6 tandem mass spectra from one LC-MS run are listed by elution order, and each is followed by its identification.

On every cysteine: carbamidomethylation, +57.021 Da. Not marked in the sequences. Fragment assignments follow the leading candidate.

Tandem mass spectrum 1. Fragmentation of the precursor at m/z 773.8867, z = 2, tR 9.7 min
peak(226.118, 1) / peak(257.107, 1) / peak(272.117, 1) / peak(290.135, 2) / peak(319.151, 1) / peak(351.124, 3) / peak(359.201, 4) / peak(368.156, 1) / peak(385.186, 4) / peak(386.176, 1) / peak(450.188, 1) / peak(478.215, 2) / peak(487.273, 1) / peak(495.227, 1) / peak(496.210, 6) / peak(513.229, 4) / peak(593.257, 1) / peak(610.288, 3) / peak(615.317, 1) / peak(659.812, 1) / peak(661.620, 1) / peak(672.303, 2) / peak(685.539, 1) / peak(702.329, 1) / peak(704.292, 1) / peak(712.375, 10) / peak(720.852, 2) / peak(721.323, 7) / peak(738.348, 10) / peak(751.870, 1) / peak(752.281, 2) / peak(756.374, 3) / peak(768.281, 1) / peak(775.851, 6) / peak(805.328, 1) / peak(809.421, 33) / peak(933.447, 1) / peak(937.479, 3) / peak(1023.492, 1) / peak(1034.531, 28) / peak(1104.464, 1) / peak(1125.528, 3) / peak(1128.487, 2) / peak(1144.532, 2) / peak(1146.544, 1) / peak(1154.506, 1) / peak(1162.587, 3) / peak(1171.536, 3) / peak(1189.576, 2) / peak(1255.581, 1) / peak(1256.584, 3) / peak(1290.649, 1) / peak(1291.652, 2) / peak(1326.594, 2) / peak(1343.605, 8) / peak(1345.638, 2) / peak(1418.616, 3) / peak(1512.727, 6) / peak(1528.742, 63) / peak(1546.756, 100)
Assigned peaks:
- y3 +PSR, 359.20
- y5 +QQ, 615.32
- y6 +P, 712.38
- y7 +P, 809.42
- y8 +Q, 937.48
- y9 +P, 1034.53
- y10 +Q, 1162.59
- y11 +Q, 1290.65
- b5, 610.29
- b6 +Q, 738.35
- b3-NH3, 368.16
- b4-H2O, 495.23
- b4-NH3, 496.21
- b6-NH3, 721.32
- b10-NH3, 1171.54
- parent, 1546.76
- y11 iso1, 1291.65
Possible sequences: {"QQQQPQPPQQPSR": "99%"}
Backbone bonds with an ion: 8 of 12
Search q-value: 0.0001
Measured neutral mass: 1545.759 Da

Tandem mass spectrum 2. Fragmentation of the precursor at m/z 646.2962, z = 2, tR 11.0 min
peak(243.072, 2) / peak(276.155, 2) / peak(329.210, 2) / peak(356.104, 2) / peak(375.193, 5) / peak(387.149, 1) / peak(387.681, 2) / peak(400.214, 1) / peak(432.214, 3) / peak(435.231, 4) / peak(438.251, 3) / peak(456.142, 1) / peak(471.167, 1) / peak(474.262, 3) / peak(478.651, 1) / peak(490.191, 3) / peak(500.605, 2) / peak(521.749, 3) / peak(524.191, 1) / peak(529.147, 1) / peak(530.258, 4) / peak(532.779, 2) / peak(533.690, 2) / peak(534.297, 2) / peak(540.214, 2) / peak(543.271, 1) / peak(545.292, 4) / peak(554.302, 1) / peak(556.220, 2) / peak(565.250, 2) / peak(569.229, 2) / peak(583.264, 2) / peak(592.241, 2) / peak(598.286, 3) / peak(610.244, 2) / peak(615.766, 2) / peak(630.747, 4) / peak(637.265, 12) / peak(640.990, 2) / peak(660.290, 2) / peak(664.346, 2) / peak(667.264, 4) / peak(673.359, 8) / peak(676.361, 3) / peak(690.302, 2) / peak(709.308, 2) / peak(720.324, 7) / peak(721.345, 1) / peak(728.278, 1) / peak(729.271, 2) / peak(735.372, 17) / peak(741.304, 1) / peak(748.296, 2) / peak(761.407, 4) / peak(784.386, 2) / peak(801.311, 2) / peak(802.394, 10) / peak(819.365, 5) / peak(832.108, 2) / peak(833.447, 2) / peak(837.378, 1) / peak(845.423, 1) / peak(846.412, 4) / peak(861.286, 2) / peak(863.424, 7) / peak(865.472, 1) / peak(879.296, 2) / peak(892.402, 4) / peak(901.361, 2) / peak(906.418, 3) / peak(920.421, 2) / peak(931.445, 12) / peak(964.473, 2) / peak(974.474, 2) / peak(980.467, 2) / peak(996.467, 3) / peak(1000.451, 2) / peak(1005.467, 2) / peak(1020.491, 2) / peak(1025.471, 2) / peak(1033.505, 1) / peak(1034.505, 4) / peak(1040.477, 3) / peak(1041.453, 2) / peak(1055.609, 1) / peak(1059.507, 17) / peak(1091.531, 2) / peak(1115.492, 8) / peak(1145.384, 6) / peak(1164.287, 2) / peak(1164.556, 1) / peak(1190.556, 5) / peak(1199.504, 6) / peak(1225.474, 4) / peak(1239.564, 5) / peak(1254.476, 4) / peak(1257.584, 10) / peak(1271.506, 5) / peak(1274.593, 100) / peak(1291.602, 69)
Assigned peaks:
- y3 +AER, 375.19
- y4 +V, 474.26
- y5 +A, 545.29
- y6 +Q, 673.36
- y7 +E, 802.39
- y8 +E, 931.45
- y9 +Q, 1059.51
- y9²⁺, 530.26
- y10 +M, 1190.56
- b4, 490.19
- y7-H2O, 784.39
- y9-NH3²⁺, 521.75
- b6-H2O, 729.27
- b7-NH3, 801.31
Possible sequences: {"TMQEEQAVAER": "90%"}
Backbone bonds with an ion: 8 of 10
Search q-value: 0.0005
Measured neutral mass: 1290.578 Da

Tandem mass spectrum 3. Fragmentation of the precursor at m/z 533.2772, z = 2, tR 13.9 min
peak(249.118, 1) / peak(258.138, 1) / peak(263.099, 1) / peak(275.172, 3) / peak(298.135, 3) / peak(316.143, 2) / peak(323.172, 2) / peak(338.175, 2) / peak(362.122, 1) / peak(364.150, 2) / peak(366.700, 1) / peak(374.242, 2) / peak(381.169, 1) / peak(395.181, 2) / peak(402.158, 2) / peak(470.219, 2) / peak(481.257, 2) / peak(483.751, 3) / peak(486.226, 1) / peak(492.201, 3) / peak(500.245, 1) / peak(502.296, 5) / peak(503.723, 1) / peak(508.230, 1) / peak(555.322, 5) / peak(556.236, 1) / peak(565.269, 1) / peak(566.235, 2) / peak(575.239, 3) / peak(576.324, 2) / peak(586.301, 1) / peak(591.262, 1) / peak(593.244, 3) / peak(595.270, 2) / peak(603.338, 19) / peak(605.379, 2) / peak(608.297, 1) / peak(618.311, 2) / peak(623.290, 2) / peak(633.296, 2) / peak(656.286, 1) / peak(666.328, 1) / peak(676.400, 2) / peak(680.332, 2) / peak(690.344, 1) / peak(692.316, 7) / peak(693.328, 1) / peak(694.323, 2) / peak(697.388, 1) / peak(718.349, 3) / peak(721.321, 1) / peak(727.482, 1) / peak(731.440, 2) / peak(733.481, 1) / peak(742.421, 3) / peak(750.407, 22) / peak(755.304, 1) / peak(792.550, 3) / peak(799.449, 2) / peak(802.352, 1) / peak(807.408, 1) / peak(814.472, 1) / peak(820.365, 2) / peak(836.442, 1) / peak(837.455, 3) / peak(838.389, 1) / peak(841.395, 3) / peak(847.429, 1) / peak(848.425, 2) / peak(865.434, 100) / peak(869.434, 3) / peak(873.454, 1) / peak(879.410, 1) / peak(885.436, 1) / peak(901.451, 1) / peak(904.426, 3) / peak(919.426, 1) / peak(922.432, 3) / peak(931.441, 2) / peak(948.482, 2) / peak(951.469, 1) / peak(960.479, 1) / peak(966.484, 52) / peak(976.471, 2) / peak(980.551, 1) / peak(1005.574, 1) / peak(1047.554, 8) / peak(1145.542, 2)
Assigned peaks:
- y2 +QK, 275.17
- y3 +V, 374.24
- y4 +Q, 502.30
- y5 +T, 603.34
- y6 +F, 750.41
- y7 +D, 865.43
- y8 +T, 966.48
- y8²⁺, 483.75
- b3 +VTD, 316.14
- b6 +FTQ, 692.32
- y6-H2O²⁺, 366.70
- y7-H2O, 847.43
- y7-NH3, 848.43
- y8-H2O, 948.48
- b3-H2O, 298.14
- b8-H2O, 901.45
- internal DF, 263.10
- internal TDF, 364.15
Possible sequences: {"VTDFTQVQK": "99%"}
Backbone bonds with an ion: 7 of 8
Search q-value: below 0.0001
Measured neutral mass: 1064.540 Da

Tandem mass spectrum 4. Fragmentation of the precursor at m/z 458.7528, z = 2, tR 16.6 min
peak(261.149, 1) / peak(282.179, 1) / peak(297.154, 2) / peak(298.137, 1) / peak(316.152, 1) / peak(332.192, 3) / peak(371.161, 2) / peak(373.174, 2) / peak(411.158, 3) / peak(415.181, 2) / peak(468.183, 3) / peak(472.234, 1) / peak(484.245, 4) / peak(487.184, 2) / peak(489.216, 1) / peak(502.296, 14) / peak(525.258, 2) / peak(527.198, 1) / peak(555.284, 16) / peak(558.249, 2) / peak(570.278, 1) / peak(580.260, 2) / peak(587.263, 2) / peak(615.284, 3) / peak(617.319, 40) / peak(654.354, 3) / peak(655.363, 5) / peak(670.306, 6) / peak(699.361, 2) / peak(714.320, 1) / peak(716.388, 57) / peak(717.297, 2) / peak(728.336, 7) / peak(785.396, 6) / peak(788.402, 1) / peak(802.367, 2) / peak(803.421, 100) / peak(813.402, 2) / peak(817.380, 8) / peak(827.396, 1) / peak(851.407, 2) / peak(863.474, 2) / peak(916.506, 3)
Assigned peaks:
- y2 +NK, 261.15
- y3 +A, 332.19
- y5 +GI, 502.30
- y6 +D, 617.32
- y7 +V, 716.39
- y8 +S, 803.42
- b5, 472.23
- y7-NH3, 699.36
- y8-H2O, 785.40
- b3-H2O, 282.18
- parent, 916.51
Possible sequences: {"ISVDGIANK": "99%"}
Backbone bonds with an ion: 7 of 8
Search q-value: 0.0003
Measured neutral mass: 915.491 Da

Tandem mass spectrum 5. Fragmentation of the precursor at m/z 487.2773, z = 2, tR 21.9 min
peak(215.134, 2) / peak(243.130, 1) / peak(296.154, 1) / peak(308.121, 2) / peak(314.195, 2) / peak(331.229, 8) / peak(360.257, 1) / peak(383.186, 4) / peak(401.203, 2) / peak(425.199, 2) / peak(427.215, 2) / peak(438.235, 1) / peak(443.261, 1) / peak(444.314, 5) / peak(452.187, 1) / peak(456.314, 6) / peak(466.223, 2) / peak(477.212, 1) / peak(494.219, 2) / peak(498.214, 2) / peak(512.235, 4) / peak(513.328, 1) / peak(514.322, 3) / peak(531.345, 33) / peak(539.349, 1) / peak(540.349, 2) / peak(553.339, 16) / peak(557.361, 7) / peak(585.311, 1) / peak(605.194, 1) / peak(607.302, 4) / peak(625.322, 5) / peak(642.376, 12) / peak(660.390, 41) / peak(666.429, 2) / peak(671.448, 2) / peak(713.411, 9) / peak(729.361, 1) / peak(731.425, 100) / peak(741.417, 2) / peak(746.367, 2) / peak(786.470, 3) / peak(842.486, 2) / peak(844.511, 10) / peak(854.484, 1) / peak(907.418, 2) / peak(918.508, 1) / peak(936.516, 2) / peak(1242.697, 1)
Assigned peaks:
- y3 +IAK, 331.23
- y4 +I, 444.31
- y5 +S, 531.35
- y6 +E, 660.39
- y7 +A, 731.43
- y8 +L, 844.51
- b2 +EL, 243.13
- y5-H2O, 513.33
- y5-NH3, 514.32
- y6-H2O, 642.38
- y7-H2O, 713.41
- b3-H2O, 296.15
- b4-H2O, 425.20
- b5-H2O, 512.24
- b6-H2O, 625.32
- a2, 215.13
Possible sequences: {"ELAESIIAK": "99%"}
Backbone bonds with an ion: 6 of 8
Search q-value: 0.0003
Measured neutral mass: 972.540 Da

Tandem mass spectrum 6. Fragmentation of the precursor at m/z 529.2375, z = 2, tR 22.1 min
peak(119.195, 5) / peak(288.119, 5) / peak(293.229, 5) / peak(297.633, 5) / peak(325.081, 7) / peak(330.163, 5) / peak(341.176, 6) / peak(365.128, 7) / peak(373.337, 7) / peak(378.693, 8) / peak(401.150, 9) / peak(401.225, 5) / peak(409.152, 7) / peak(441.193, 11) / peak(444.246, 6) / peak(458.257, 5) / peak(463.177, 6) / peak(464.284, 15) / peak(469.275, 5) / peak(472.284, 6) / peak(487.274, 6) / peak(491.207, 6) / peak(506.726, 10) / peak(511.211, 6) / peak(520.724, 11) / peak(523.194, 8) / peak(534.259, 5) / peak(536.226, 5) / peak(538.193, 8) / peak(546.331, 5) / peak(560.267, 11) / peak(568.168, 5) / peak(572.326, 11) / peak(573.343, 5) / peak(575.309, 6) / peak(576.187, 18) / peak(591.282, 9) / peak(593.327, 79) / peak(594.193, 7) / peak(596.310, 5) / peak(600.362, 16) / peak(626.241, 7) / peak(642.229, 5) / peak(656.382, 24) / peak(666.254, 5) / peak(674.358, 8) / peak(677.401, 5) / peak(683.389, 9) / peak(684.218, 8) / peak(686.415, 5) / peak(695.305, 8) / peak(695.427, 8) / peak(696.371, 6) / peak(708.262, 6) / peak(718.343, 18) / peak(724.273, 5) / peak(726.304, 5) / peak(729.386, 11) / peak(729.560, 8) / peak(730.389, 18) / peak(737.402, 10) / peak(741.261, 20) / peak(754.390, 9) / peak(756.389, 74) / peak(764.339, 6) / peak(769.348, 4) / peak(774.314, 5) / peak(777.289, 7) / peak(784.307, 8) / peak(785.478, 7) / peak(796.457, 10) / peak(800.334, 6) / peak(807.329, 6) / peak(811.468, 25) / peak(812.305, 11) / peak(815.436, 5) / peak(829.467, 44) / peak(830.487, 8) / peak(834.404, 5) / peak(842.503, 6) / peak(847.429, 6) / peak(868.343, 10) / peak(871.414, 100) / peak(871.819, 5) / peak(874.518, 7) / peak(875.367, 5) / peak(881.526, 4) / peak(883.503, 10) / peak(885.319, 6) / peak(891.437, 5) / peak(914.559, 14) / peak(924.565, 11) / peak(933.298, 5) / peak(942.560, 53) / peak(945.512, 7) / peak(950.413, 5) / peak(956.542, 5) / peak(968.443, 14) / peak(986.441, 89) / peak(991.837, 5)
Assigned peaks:
- y4, 464.28
- y5 +E, 593.33
- y6 +Y, 756.39
- y7 +D, 871.41
- y8 +D, 986.44
- b7, 812.31
- b5-H2O, 576.19
- a7, 784.31
- parent-NH3²⁺, 520.72
Possible sequences: {"ADDYEAFVK": "99%"}
Backbone bonds with an ion: 6 of 8
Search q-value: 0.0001
Measured neutral mass: 1056.460 Da

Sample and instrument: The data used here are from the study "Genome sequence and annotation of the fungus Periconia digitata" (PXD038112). Biological source: Periconia digitata. Proteomic data were generated to support genome annotation of the fungus Periconia digitata, grown in several liquid media. Mycelium proteins were extracted sequentially with different buffers and analysed by LC-MS/MS. Sample details: strain: Y3 (CNCM I-4278); material: mycelium. The enzyme used for digestion was trypsin. Spectra from timsTOF Pro.